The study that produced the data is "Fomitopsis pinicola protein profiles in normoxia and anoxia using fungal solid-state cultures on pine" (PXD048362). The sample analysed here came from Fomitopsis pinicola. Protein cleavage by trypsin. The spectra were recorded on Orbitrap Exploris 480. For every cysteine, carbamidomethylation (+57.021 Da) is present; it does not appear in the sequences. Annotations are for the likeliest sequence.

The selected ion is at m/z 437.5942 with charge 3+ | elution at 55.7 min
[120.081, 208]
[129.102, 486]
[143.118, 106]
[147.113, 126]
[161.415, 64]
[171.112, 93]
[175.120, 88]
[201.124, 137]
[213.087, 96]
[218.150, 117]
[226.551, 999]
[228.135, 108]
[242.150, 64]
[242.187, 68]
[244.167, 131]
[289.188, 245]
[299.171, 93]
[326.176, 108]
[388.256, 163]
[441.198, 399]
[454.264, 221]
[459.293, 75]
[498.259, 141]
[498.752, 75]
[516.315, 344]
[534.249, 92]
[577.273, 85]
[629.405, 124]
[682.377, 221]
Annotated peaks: y1 147.113, y2 218.150, y3 289.188, y4 388.256, y5 459.293, y6 516.315, y7 629.405, b2 242.187, b4 454.264, b6 682.377, y1-H2O 129.102, y2-NH3 201.124, int. GAV 228.135, int. LGA 242.150, int. GAVA 299.171, int. PDID 441.198
Proposed sequence: KLPDIDLGAVAAK
Match probability: 0.99
Elemental formula: C59H103N15O18 | Calculated mass: 1309.7606 Da | Precursor error: +0.2 ppm | Explained intensity: 57% | Order not fixed by the main ion series: K1-L2, P3-D4, I5-D6